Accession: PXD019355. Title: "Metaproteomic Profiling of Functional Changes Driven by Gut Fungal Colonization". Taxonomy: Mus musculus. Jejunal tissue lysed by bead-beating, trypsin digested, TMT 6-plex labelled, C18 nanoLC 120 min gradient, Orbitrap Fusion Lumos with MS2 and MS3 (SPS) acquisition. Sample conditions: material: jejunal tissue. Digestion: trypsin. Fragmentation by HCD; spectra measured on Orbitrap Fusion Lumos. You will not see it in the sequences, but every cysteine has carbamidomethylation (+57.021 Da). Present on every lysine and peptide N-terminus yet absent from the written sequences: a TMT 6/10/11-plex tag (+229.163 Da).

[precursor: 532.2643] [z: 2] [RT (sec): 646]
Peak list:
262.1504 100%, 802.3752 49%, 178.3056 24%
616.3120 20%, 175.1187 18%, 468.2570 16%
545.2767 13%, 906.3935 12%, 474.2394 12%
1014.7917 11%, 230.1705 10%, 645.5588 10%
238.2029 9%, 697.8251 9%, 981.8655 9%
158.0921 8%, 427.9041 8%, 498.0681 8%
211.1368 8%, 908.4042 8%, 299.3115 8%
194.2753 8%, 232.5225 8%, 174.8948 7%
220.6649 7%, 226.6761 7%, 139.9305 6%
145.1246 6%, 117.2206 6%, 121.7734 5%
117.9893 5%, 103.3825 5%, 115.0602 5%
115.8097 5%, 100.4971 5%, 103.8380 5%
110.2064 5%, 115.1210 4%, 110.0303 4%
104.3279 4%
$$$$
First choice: DEAAADSR (confidence 98%)
Molecular formula: C39[13C]4H71N12[15N]O18
Monoisotopic mass: 1062.5145 Da
Precursor error: -0.4 ppm
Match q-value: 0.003
Protein: Dipeptidyl peptidase 4 (Dpp4, P28843)
Order taken from the database: D1-E2, A5-D6
Annotation:
- 158.0921: y1-NH3+
- 175.1187: y1+
- 230.1705: intact tag
- 262.1504: y2+
- 474.2394: b2+
- 545.2767: b3+
- 616.3120: b4+
- 802.3752: b6+